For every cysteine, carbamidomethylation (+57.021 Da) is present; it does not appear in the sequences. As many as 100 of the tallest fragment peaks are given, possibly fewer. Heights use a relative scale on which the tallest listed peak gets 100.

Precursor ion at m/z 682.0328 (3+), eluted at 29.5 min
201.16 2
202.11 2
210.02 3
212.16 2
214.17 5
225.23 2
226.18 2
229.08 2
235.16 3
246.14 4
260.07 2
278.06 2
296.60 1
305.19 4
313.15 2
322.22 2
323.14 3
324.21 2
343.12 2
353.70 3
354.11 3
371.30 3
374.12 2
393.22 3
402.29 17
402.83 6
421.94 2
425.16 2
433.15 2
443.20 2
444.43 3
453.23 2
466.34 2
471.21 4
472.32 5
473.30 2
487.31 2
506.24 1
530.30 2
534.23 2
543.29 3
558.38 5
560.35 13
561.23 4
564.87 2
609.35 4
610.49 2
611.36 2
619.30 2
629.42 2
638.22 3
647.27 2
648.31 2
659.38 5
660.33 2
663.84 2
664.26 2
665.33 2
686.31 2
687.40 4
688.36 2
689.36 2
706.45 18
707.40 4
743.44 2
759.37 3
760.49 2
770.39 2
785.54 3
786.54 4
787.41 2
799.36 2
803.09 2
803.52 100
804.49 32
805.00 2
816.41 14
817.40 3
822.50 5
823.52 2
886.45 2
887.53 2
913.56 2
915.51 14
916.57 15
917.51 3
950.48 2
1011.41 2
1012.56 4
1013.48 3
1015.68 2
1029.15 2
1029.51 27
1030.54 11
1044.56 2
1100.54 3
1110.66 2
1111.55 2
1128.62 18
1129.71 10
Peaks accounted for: 371.30: y3, 472.32: y4, 609.35: y5, 305.19: y5²⁺, 706.45: y6, 803.52: y7, 402.29: y7²⁺, 916.57: y8, 558.38: b5, 687.40: b6, 816.41: b7, 915.51: b8, 1029.51: b9, 1128.62: b10, 785.54: y7-H2O, 659.38: a6, 887.53: a8, 473.30: y4+i, 610.49: y5+i, 688.36: b6+i, 707.40: y6+i, 804.49: y7+i, 817.40: b7+i, 917.51: y8+i, 1030.54: b9+i
Possible peptides:
1. KSNLDEEVNVIPPHTPVR (confidence 0.99)
Mods: none | Chemical formula: C89H146N26O29 | Theoretical neutral mass: 2043.0749 Da | Error: +0.8 ppm | Explained intensity: 62% | Bond coverage: 11 of 17 | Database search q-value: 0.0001 | Protein match: Retinoblastoma-associated protein (RB1, P06400) | Residues: 359-376

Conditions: This one is from Homo sapiens. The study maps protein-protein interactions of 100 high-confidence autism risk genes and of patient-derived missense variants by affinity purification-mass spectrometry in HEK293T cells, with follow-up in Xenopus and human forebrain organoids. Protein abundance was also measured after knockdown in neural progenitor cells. The peptides come from proteins digested with trypsin. For these spectra the fragmentation method was HCD. The fragment scans are low resolution (about ±0.5 m/z).